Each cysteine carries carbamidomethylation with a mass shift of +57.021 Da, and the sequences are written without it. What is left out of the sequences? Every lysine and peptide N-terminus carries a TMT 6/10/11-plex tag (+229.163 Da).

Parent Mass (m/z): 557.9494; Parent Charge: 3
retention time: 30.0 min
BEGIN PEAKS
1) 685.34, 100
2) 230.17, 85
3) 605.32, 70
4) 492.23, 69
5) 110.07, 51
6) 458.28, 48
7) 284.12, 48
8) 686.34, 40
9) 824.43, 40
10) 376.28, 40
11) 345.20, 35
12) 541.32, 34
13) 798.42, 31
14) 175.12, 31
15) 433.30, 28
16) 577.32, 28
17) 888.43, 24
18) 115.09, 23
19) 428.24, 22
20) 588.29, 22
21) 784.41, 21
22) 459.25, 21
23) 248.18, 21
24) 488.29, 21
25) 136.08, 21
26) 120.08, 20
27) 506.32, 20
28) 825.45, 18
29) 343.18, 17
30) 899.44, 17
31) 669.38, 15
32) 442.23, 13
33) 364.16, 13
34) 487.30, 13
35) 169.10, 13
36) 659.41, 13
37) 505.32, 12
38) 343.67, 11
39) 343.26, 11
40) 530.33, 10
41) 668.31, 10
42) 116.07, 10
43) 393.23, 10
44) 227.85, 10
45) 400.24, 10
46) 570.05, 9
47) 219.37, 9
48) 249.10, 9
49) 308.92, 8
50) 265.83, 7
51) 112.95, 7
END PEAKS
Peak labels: 175.12 (y1 +R); 459.25 (y3 +HF); 588.29 (y4 +E); 685.34 (y5 +P); 343.18 (y5++); 784.41 (y6 +V); 899.44 (y7 +D); 345.20 (b1 +D); 492.23 (b2 +M[Oxidation]); 605.32 (b3 +I); 888.43 (b6 +PAD); 442.23 (y3-NH3); 668.31 (y5-NH3); 428.24 (b2-CH4SO); 541.32 (b3-CH4SO); 577.32 (a3); 169.10 (internal PA); 284.12 (internal PAD); 364.16 (internal PEH); 110.07 (Imm-H); 120.08 (Imm-F); 230.17 (cleaved tag)
Proposed sequence: DM[Oxidation]IPADVPEHFR
Confidence: secure, 99%
Modifications: oxidation on M2
Precursor mass error: -1.5 ppm
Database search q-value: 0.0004
Measured neutral mass: 1670.826 Da
Order not fixed by the main ion series: P4-A5, H10-F11

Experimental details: Sample organism: Homo sapiens. Sample details: material: vitreous humor. Enzyme used for proteolysis: trypsin. MS instrument: Orbitrap Exploris 480 | fragmentation: HCD.